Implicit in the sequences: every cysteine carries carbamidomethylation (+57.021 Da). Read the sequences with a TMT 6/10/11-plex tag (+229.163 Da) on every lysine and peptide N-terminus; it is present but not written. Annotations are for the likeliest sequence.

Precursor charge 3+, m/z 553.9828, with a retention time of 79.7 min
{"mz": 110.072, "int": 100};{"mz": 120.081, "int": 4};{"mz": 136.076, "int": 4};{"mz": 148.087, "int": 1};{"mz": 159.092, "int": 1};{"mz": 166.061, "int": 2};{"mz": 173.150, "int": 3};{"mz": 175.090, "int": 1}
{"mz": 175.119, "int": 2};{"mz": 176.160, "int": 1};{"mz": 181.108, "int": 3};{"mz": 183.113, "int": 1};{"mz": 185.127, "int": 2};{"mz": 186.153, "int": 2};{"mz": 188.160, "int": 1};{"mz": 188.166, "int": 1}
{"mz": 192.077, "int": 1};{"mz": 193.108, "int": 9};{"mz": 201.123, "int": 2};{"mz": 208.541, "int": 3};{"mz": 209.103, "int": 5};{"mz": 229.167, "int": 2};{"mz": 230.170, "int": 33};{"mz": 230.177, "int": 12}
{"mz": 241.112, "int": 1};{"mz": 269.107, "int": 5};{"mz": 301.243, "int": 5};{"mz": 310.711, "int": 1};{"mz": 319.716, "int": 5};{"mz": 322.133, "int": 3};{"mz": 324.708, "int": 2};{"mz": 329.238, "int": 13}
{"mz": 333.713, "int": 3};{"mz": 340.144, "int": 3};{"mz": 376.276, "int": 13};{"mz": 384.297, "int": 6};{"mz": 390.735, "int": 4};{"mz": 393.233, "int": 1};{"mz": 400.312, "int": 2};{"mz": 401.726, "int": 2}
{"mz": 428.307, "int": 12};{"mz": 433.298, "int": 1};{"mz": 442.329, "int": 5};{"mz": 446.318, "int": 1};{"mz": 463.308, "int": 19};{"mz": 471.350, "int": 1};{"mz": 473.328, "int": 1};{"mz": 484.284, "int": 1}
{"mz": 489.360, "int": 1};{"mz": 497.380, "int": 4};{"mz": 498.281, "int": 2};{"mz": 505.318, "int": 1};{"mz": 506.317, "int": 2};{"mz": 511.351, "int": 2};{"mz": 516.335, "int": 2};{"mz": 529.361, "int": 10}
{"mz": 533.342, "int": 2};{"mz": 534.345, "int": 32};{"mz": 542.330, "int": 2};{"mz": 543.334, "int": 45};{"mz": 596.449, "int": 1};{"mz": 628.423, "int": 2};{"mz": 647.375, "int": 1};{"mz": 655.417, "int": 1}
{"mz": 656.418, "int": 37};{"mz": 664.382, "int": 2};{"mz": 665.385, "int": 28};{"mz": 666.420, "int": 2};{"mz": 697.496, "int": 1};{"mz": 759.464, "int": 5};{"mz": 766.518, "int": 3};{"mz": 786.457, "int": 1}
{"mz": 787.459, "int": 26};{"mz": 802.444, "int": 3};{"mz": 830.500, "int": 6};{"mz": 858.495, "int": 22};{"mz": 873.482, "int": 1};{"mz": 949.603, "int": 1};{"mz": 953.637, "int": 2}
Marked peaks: 110.07 (Imm-H) | 181.11 (int(AH-28)) | 209.10 (int(AH)) | 230.17 (intact tag) | 241.11 (int(HM-28)) | 269.11 (int(HM)) | 301.24 (a1) | 329.24 (b1) | 340.14 (int(MAH)) | 376.28 (y1) | 400.31 (a2) | 401.73 (y5(2+)) | 428.31 (b2) | 463.31 (y2) | 498.28 (b7(2+)) | 516.34 (y3-18) | 534.35 (y3) | 543.33 (b3) | 628.42 (a4) | 647.38 (y4-18) | 656.42 (b4) | 665.39 (y4) | 759.46 (a5) | 787.46 (b5) | 802.44 (y5) | 830.50 (a6) | 858.50 (b6) | 873.48 (y6)
Candidate: VVDLMAHMASK (99%)
Matched intensity: 77%
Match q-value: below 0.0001
Source protein: Glyceraldehyde-3-phosphate dehydrogenase (GAPDH, P04406)
Organism: Homo sapiens
Precursor neutral mass: 1658.927 Da

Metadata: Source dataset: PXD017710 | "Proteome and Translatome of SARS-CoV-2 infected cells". Sample organism: Homo sapiens. Recorded for this sample: run type: fraction series; material: cells; fraction: 7. Peptides were produced with trypsin as the protease. Precursors were fragmented using HCD; instrument: Q Exactive HF.